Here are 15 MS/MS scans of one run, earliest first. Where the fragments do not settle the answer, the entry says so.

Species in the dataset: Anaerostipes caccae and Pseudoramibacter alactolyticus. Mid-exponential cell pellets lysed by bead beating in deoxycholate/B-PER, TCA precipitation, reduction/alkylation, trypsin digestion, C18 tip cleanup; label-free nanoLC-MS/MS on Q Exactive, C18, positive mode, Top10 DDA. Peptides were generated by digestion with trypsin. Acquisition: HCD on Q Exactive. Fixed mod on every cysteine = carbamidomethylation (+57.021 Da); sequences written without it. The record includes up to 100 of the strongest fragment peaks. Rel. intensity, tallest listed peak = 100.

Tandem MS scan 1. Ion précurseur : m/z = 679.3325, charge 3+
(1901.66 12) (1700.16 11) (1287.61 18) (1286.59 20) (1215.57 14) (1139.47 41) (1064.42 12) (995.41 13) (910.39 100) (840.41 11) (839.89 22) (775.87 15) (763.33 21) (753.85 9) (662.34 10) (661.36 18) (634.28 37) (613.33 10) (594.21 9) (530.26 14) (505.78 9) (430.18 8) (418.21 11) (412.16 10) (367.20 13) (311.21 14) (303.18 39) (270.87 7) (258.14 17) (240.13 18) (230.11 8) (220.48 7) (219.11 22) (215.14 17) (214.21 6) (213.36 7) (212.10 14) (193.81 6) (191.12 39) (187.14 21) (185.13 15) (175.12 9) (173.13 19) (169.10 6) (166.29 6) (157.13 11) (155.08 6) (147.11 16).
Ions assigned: 147.11 y1, 367.20 y3, 530.26 y4, 1215.57 y10, 1286.59 y11, 775.87 y13^2+, 839.89 y15^2+, 258.14 b3, 240.13 b3-H2O
Proposed sequence: VGTVGATYANENAEKYGYK with an M+1 precursor (fairly high, 90%)

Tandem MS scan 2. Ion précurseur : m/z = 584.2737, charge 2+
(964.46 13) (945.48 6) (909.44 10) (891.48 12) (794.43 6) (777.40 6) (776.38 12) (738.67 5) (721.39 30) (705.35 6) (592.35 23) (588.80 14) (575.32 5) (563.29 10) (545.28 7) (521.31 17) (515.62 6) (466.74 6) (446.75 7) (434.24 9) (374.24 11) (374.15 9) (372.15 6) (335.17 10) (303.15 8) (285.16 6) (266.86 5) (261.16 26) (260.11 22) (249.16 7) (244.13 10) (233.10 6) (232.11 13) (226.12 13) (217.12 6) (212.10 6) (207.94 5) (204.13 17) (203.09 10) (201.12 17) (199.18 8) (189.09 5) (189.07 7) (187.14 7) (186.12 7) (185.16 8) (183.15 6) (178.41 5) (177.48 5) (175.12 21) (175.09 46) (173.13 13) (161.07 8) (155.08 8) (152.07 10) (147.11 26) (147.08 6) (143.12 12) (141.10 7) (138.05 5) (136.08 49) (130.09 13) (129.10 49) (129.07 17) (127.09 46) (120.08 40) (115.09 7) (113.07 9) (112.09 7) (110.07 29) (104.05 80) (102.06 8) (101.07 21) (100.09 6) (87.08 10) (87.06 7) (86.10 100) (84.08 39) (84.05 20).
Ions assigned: 147.11 y1, 204.13 y2, 335.17 y3, 434.24 y4, 563.29 y5, 776.38 y7, 964.46 y9, 203.09 b2, 260.11 b3, 129.10 y1-H2O, 130.09 y1-NH3, 186.12 y2-H2O, 545.28 y5-H2O, 175.09 a2, 232.11 a3, 84.05 imm(E-H2O), 84.08 imm(K-NH3), 87.06 imm(N), 102.06 imm(E), 104.05 imm(M)
Proposed sequence: AMGMNVEVMGK with an M+1 precursor (high, 99%)

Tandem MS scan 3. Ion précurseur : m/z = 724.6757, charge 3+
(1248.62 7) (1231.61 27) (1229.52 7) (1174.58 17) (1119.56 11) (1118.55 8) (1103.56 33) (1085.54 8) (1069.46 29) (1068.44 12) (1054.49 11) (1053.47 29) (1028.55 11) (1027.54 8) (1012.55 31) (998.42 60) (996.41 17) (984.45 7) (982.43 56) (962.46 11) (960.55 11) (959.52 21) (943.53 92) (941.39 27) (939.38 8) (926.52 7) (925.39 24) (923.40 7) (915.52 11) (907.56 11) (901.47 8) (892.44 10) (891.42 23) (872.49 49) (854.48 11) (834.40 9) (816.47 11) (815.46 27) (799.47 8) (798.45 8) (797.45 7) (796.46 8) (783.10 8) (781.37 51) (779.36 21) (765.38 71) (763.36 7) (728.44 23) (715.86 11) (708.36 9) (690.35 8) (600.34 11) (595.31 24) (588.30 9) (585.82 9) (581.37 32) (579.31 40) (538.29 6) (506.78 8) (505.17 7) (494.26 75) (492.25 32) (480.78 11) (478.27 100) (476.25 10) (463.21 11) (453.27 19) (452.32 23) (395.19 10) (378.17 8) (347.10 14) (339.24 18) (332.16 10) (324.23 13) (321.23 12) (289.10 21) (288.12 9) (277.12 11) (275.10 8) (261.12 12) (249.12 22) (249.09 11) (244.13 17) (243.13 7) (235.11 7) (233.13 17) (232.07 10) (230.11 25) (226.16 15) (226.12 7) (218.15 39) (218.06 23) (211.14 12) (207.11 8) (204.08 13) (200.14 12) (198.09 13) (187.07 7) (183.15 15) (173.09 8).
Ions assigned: 218.15 y2, 494.26 y4, 595.31 y5, 781.37 y7, 998.42 y9, 1069.46 y10, 226.16 b2, 339.24 b3, 452.32 b4, 728.44 b6, 815.46 b7, 872.49 b8, 943.53 b9, 1103.56 b10, 1174.58 b11, 1231.61 b12, 200.14 y2-H2O, 476.25 y4-H2O, 763.36 y7-H2O, 923.40 y8-H2O, 321.23 b3-H2O, 798.45 b7-NH3, 854.48 b8-H2O, 1085.54 b10-H2O, 288.12 int(GET), 289.10 int(GAC), 324.23 int(PLL), 347.10 int(CGE), 378.17 int(TP[+15.9949]Y), 453.27 int(PLLE), 600.34 int(PLLEF)
Proposed sequence: KPLLEFSGACAGCGETP[+15.9949]YAK (low, 60%)

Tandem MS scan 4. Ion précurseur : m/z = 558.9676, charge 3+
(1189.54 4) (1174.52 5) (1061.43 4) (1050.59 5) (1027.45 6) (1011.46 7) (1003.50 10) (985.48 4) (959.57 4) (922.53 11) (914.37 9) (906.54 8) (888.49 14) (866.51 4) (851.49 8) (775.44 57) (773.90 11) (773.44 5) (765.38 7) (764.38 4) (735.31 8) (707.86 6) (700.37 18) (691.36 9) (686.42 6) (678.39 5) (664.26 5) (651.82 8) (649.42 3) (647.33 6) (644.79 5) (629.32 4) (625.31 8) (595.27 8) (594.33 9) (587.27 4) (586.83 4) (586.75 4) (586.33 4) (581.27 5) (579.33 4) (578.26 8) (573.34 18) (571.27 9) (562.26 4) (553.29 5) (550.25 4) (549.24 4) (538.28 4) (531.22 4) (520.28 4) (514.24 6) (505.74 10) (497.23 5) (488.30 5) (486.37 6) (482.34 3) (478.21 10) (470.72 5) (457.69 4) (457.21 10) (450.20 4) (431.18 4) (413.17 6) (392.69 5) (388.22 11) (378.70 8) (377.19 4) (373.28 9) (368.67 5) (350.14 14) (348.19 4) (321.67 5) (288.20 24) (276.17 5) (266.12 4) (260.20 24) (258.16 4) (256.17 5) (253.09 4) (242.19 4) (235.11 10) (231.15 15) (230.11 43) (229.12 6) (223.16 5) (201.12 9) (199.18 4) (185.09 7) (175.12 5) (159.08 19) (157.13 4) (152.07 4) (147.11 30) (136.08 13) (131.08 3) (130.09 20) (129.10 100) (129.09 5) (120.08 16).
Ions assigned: none
Proposed sequence: no confident match

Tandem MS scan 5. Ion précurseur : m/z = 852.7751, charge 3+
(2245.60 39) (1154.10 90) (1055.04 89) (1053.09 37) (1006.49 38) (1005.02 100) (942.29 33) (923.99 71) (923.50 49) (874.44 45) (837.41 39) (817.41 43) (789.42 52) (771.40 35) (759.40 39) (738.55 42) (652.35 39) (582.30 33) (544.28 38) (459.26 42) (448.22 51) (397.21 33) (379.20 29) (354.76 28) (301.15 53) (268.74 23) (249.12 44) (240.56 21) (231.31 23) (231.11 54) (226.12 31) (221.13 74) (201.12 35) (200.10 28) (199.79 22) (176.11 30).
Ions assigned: 652.35 y5, 817.41 y14^2+, 1005.02 y17^2+, 1154.10 y20^2+, 249.12 b2, 448.22 b4, 231.11 b2-H2O, 221.13 a2, 301.15 int(TAQ)
Proposed sequence: FTAQVYVLTKDEGGRHTPFFNK with an M+1 precursor (fairly high, 90%)

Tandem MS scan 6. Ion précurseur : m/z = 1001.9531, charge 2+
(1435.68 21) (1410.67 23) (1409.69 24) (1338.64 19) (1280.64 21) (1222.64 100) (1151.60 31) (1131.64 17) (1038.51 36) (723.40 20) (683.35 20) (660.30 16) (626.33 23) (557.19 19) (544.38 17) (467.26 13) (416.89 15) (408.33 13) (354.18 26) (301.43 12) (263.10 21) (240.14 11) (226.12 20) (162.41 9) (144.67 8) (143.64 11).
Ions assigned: 723.40 y6, 1038.51 y9, 1151.60 y10, 1280.64 y11, 1409.69 y12, 263.10 b2
Proposed sequence: FDGN[+0.9840]SAEEIEADYDKVAK with an M+1 precursor (fairly high, 85%)

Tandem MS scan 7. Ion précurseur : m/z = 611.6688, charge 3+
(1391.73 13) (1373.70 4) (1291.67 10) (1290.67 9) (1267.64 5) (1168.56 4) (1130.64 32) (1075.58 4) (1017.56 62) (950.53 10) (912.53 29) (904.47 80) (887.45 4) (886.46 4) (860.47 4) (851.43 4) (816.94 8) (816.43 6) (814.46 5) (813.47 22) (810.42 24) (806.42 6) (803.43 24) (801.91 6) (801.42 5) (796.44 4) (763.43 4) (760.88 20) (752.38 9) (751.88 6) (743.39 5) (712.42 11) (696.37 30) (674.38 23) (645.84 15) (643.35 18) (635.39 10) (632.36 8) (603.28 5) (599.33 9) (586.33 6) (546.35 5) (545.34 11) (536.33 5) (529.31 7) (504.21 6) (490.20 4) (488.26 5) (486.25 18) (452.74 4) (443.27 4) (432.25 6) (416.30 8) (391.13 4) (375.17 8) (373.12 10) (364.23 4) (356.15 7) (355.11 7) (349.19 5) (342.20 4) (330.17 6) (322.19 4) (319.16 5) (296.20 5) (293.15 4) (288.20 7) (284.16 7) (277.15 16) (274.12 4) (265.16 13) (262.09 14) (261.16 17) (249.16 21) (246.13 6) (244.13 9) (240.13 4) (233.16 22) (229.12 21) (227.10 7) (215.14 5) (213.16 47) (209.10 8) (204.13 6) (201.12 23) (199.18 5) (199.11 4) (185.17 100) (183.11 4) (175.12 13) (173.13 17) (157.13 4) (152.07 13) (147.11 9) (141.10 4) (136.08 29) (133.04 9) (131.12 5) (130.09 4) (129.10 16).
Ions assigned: 175.12 y1, 288.20 y2, 416.30 y3, 545.34 y4, 674.38 y5, 803.43 y6, 904.47 y7, 452.74 y7^2+, 1017.56 y8, 1130.64 y9, 1290.67 y10, 645.84 y10^2+, 1391.73 y11, 696.37 y11^2+, 760.88 y12^2+, 810.42 y13^2+, 213.16 b2, 886.46 y7-H2O, 887.45 y7-NH3, 1373.70 y11-H2O, 751.88 y12-H2O^2+, 801.42 y13-H2O^2+, 801.91 y13-NH3^2+, 185.17 a2, 201.12 int(VE-CO), 215.14 int(LT), 229.12 int(VE), 246.13 int(CL-CO), 262.09 int(TC), 274.12 int(CL), 330.17 int(VET), 342.20 int(IVE), 373.12 int(ETC-H2O), 375.17 int(TCL), 391.13 int(ETC), 488.26 int(TCLL), 490.20 int(VETC), 504.21 int(ETCL), 133.04 imm(C(cam)), 752.38 y12-H2O^2+ isotope, 1291.67 y10 isotope
Proposed sequence: VIVETCLLTEEEKIR with an M+1 precursor (high, 99%)

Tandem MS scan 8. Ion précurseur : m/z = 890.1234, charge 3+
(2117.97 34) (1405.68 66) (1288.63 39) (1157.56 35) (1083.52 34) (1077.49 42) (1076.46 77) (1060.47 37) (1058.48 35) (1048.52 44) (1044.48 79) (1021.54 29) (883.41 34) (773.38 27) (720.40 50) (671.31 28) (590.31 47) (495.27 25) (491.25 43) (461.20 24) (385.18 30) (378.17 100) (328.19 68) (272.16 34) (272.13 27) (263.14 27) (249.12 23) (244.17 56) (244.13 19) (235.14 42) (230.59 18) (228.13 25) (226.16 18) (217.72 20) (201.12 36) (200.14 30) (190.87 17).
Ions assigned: 244.17 y2, 1021.54 y9, 1405.68 y13, 201.12 b2, 272.16 b3, 1048.52 b11
Proposed sequence: SIAATAANKGYLTPATDIDTDFSVPK with an M+1 precursor (low, 60%)

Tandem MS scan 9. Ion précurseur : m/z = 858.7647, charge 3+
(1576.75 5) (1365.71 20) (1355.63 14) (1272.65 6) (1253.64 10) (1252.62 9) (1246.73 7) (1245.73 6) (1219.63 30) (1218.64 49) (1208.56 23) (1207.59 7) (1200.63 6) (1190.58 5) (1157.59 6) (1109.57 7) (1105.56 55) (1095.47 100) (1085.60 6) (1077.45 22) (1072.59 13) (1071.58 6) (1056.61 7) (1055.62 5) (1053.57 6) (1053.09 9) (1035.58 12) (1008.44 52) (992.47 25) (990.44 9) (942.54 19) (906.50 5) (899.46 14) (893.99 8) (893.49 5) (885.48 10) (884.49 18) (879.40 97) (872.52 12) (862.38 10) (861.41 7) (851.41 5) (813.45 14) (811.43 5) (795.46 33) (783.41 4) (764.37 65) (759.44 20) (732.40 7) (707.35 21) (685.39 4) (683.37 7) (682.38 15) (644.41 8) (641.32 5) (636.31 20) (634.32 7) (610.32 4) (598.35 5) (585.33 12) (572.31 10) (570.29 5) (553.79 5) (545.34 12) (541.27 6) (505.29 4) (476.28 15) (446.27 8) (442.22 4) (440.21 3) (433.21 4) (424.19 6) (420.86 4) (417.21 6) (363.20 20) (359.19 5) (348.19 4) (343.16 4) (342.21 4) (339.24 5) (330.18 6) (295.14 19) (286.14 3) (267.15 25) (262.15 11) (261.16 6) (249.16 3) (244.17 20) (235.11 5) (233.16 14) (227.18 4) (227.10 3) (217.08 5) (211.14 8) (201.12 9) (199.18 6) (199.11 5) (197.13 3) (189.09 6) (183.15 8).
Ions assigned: 262.15 y2, 363.20 y3, 476.28 y4, 636.31 y5, 707.35 y6, 764.37 y7, 879.40 y8, 440.21 y8^2+, 1008.44 y9, 1095.47 y10, 1208.56 y11, 1355.63 y12, 295.14 b2, 424.19 b3, 634.32 b5, 992.47 b8, 1105.56 b9, 1218.64 b10, 1365.71 b11, 783.41 b13^2+, 990.44 y9-H2O, 1077.45 y10-H2O, 1200.63 b10-H2O, 267.15 a2, 183.15 int(PI-CO), 189.09 int(TS), 199.11 int(EP-CO), 199.18 int(II-CO), 201.12 int(LS), 211.14 int(PI), 217.08 int(SE), 227.10 int(EP), 227.18 int(II), 233.16 int(IF-CO), 261.16 int(IF), 330.18 int(FLS-H2O), 339.24 int(PIK), 342.21 int(DII), 348.19 int(FLS), 682.38 int(PIKDDI)
Proposed sequence: FFEPIKDDIIFLSEN[+0.9840]GACITSR with an M+1 precursor (fairly high, 90%)

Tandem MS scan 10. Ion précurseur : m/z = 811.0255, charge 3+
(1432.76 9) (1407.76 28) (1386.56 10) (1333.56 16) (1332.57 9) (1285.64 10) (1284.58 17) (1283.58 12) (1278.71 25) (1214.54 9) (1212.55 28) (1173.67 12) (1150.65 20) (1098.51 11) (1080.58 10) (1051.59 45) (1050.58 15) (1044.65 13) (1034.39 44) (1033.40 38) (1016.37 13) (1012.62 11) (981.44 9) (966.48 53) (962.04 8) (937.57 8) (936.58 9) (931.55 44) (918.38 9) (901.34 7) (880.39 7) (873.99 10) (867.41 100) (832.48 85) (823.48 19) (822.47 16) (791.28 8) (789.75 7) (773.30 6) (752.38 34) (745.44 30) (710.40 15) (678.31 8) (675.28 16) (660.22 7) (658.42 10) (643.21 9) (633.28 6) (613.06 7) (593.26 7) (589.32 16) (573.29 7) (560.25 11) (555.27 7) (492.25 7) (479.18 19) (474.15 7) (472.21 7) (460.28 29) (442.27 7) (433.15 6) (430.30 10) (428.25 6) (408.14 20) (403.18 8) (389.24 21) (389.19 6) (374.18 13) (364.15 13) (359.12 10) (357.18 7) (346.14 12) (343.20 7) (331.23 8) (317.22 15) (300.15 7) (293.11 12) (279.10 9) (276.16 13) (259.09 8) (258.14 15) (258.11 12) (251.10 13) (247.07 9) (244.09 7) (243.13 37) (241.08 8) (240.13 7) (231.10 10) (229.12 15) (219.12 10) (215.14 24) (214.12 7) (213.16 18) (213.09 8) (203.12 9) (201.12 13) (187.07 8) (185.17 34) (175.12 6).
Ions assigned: 276.16 y2, 389.24 y3, 460.28 y4, 589.32 y5, 752.38 y6, 867.41 y7, 966.48 y8, 1212.55 y10, 1283.58 y11, 243.13 b2, 374.18 b3, 560.25 b4, 675.28 b5, 918.38 b7, 1033.40 b8, 258.14 y2-H2O, 442.27 y4-H2O, 901.34 b7-NH3, 1016.37 b8-NH3, 215.14 a2, 300.15 int(DLA), 346.14 int(DMV), 359.12 int(DNE), 364.15 int(YEA), 408.14 int(DYE), 433.15 int(MWD), 472.21 int(NEDL), 474.15 int(DNED), 479.18 int(DYEA), 1034.39 b8 isotope, 1284.58 y11 isotope
Proposed sequence: IEMWDNEDLADMVDYEALEK with an M+2 precursor (high, 99%)

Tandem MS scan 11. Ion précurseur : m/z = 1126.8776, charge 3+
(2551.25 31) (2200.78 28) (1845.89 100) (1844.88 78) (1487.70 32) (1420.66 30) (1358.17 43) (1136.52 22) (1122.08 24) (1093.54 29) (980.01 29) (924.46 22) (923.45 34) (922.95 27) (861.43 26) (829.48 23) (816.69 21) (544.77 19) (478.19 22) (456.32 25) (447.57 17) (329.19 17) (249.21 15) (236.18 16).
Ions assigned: 1487.70 y13, 1844.88 y16, 922.95 y16^2+, 1093.54 y19^2+, 1358.17 y24^2+, 478.19 b4, 923.45 y16^2+ isotope, 1845.89 y16 isotope
Proposed sequence: NFTDWPEM[+15.9949]VGN[+0.9840]IIPFIGGEEEKSEQEPLR (very low, 35%); NFTDWPEM[+15.9949]VGNIIPFIGGEEEKSEQEPLR with an M+1 precursor (very low, 15%)
The 1 Da shift has two readings: isotope or deamidation.

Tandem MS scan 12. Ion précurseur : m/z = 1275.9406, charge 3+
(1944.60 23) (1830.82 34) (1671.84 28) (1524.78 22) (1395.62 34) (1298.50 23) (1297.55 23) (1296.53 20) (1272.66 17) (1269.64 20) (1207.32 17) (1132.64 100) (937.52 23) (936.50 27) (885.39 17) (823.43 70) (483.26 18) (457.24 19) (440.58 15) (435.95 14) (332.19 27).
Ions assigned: 332.19 y3, 823.43 y7, 936.50 y8, 1132.64 y10
Proposed sequence: QFKDSPTMYQAVLTGN[+0.9840]AAACFEDFPVISYQIGQK (very low, 35%); QFKDSPTMYQAVLTGNAAACFEDFPVISYQIGQK with an M+1 precursor (very low, 10%); QFKDSPTMYQ[+0.9840]AVLTGNAAACFEDFPVISYQIGQK (very low, 10%)
The 1 Da shift has two readings: isotope or deamidation.

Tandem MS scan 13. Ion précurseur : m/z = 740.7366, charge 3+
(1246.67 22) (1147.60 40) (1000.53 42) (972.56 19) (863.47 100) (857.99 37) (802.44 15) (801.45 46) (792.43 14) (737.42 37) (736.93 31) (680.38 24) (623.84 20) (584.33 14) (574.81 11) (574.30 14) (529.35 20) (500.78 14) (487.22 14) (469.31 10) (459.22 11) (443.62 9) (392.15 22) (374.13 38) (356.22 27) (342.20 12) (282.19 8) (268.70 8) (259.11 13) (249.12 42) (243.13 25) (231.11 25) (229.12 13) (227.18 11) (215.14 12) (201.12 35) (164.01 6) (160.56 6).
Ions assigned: 863.47 y7, 1000.53 y8, 500.78 y8^2+, 1147.60 y9, 574.30 y9^2+, 1246.67 y10, 623.84 y10^2+, 680.38 y11^2+, 736.93 y12^2+, 801.45 y13^2+, 857.99 y14^2+, 392.15 b3, 792.43 y13-H2O^2+, 259.11 b2-H2O, 374.13 b3-H2O, 487.22 b4-H2O, 249.12 a2, 201.12 int(DL-CO), 215.14 int(LE-CO), 227.18 int(LL), 229.12 int(DL), 243.13 int(LE), 342.20 int(DLL), 356.22 int(LLE), 737.42 y12^2+ isotope
Proposed sequence: EFDLLELLVFHPNKVYSR with an M+1 precursor (high, 99%)

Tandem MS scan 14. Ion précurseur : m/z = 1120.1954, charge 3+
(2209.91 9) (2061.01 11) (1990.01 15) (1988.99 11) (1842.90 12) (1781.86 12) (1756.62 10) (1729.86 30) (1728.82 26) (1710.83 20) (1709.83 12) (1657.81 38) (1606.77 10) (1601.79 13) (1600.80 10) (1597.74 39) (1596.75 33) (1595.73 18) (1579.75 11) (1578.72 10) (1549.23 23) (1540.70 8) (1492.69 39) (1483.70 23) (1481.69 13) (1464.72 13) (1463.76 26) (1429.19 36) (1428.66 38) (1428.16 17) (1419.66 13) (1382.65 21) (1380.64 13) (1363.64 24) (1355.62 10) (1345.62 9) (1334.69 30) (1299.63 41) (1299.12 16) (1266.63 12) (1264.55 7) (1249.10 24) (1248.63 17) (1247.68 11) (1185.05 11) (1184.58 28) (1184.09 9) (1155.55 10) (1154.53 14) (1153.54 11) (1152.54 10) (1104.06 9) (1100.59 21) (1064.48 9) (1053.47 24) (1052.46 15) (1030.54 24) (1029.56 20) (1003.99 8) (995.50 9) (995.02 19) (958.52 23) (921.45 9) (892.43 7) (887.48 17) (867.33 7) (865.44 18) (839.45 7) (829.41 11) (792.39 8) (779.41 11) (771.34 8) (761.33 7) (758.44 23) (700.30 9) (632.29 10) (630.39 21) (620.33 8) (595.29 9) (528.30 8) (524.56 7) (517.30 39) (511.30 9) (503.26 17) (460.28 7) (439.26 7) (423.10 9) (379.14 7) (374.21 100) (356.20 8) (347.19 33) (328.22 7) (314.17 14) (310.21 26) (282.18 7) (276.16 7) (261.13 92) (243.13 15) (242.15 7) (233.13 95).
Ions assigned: 276.16 y2, 347.19 y3, 460.28 y4, 517.30 y5, 630.39 y6, 758.44 y8, 887.48 y9, 958.52 y10, 1029.56 y11, 1100.59 y12, 1247.68 y13, 1334.69 y14, 1463.76 y15, 1600.80 y16, 1657.81 y17, 829.41 y17^2+, 1728.82 y18, 1988.99 y20, 995.02 y20^2+, 1030.54 y21^2+, 1104.06 y22^2+, 1184.09 y23^2+, 1299.12 y25^2+, 1363.64 y26^2+, 1428.16 y27^2+, 1492.69 y28^2+, 1549.23 y29^2+, 261.13 b2, 374.21 b3, 503.26 b4, 632.29 b5, 761.33 b6, 792.39 y16-NH3^2+, 1710.83 y18-H2O, 1419.66 y27-NH3^2+, 1483.70 y28-H2O^2+, 1540.70 y29-NH3^2+, 1596.75 y30-H2O^2+, 310.21 b3-CH4SO, 356.20 b3-H2O, 439.26 b4-CH4SO, 233.13 a2, 242.15 int(LAG), 243.13 int(LE), 314.17 int(IAE), 379.14 int(CFA), 1299.63 y25^2+ isotope, 1428.66 y27^2+ isotope, 1601.79 y16 isotope, 1990.01 y20 isotope
Proposed sequence: M[+15.9949]LLEEETECFAFLAGHESFAAAEGAIGIAEK with an M+1 precursor (high, 99%)

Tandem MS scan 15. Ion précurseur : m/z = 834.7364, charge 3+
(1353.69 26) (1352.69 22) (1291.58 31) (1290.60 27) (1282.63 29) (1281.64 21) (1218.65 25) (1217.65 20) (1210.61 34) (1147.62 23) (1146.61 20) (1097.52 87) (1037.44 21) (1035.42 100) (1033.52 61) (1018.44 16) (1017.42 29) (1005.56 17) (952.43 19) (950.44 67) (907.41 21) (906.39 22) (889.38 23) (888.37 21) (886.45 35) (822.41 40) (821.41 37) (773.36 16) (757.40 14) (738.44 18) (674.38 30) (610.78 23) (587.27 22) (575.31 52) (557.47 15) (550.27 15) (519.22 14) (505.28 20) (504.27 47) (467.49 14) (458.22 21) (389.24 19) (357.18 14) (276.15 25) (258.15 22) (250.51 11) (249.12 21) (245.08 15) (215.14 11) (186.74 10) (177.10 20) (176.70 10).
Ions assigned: 276.15 y2, 389.24 y3, 504.27 y4, 575.31 y5, 674.38 y6, 821.41 y7, 950.44 y8, 1097.52 y9, 1210.61 y10, 1281.64 y11, 1352.69 y12, 458.22 b4, 587.27 b5, 906.39 b8, 1035.42 b9, 1290.60 b12, 258.15 y2-H2O, 1033.52 y9-CH4SO, 1146.61 y10-CH4SO, 1217.65 y11-CH4SO, 773.36 b7-H2O, 888.37 b8-H2O, 1017.42 b9-H2O, 245.08 int(DE), 889.38 b8-H2O isotope, 1147.62 y10-CH4SO isotope, 1218.65 y11-CH4SO isotope, 1353.69 y12 isotope
Proposed sequence: EAKEEGFDEIAALFEM[+15.9949]VADIEK with an M+2 precursor (high, 99%)